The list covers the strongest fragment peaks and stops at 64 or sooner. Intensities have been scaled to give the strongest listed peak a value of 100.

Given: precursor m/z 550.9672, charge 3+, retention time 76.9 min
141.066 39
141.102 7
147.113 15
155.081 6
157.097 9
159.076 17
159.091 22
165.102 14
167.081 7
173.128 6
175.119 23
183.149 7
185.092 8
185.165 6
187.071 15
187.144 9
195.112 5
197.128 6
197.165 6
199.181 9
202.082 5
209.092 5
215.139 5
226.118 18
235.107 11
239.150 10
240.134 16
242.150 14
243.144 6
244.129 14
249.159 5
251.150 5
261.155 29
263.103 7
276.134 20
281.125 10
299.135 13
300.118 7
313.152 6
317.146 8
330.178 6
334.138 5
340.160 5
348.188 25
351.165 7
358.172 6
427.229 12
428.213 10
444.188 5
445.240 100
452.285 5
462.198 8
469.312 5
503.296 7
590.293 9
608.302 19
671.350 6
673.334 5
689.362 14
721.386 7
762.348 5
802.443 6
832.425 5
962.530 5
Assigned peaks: y1 = 147.113, y2 = 261.155, y3 = 348.188, y4 = 445.240, y5 = 608.302, y6 = 721.386, y8 = 962.530, b2 = 187.071, b3 = 334.138, b4 = 462.198, b5 = 590.293, b6 = 689.362, b7 = 802.443, y2-H2O = 243.144, y2-NH3 = 244.129, y3-H2O = 330.178, y4-H2O = 427.229, y4-NH3 = 428.213, y7-NH3 = 832.425, b4-H2O = 444.188, b6-H2O = 671.350, a2 = 159.076, PS-CO internal = 157.097, PS-H2O internal = 167.081, PS internal = 185.092, SN internal = 202.082, DF-CO internal = 235.107, LQ internal = 242.150, DF internal = 263.103, FQ internal = 276.134, PSN-H2O internal = 281.125, PSN internal = 299.135, QKVL internal = 469.312, FQKV internal = 503.296
Putative IDs:
* ADFQKVLQLYPSNK, 0.99
PTMs: none; Elemental formula: C76H119N19O22; Matched intensity: 62%; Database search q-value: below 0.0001; Protein's organism: Equus caballus; Neutral mass: 1649.880 Da; Order taken from the database: A1-D2

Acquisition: Sample: Equus caballus. Cleavage enzyme: trypsin. Method used for fragmentation: HCD.